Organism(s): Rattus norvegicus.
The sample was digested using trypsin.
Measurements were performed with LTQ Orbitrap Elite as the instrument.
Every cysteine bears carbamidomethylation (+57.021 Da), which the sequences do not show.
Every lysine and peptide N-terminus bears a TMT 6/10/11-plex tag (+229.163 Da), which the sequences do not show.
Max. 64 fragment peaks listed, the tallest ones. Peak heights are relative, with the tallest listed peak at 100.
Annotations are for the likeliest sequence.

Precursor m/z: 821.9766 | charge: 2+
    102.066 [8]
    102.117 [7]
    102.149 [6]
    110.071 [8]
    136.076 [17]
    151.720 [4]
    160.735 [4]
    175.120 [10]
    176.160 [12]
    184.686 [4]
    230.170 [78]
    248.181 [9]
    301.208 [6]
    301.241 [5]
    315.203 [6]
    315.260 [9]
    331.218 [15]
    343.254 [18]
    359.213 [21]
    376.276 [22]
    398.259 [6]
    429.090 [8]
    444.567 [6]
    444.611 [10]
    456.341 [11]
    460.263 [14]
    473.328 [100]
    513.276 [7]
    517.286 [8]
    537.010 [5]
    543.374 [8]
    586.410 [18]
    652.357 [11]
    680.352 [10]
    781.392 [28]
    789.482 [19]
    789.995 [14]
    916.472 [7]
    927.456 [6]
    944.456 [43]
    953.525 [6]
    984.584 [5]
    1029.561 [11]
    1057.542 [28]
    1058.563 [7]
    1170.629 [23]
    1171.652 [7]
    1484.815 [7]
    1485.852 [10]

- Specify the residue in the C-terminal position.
  Lysine [K].

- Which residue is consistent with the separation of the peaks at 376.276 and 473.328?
  With a residue mass of 97.053, proline (P) matches the gap of 97.052.

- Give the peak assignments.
  136.076 (Imm-Y); 230.170 (tag ion); 331.218 (a1); 359.213 (b1); 376.276 (y1); 460.263 (b2); 473.328 (y2); 517.286 (b3); 586.410 (y3); 680.352 (b4); 781.392 (b5); 944.456 (b6); 1057.542 (b7); 1170.629 (b8)

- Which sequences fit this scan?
  * ETGYTYILPK | very high

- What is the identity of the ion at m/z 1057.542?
  m/z 1057.542 corresponds to b7, i.e. the first 7 residues (ETGYTYI), charge 1+.

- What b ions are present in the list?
  b1, b2, b3, b4, b5, b6, b7 and b8.

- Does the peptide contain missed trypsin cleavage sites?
  No.